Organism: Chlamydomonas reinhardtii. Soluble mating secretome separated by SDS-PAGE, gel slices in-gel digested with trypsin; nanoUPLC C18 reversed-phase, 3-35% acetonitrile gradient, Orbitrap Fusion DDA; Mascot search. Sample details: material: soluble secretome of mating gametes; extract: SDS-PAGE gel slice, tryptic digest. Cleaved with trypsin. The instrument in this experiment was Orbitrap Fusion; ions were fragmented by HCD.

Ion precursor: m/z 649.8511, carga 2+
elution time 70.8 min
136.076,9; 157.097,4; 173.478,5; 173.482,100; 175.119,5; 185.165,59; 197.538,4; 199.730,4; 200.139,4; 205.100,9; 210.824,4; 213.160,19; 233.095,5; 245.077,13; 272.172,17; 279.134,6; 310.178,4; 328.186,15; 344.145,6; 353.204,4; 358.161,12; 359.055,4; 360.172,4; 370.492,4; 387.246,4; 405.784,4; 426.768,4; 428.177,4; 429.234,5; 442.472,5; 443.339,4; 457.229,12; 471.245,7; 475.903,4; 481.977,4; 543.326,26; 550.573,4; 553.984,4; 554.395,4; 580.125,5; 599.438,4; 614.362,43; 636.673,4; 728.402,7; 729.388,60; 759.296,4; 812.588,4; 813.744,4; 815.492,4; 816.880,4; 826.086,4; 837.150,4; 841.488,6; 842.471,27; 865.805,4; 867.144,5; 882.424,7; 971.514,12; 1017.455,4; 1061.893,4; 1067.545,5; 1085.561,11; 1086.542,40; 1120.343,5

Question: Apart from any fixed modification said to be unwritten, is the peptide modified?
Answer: Yes, deamidation on N6.

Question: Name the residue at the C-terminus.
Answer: Arginine (R).

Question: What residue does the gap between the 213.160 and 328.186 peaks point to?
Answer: The difference is 115.026, which corresponds to aspartate (D), residue mass 115.027.

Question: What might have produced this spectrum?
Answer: LVDELN[Deamidated]AGTIPR
Estimated confidence: very high, 99%

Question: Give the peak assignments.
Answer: 175.12 y1, 185.17 a2, 213.16 b2, 245.08 internal-DE, 272.17 y2, 310.18 b3-H2O, 328.19 b3, 344.15 internal-VDE, 358.16 internal-DEL, 429.23 a4, 457.23 b4, 543.33 y5, 614.36 y6, 729.39 y7, 842.47 y8, 971.51 y9, 1086.54 y10

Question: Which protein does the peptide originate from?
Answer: Chloroplast triosephosphate isomerase (TIM, Q5S7Y5), residues 51 to 62.

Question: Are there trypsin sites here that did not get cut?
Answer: None present.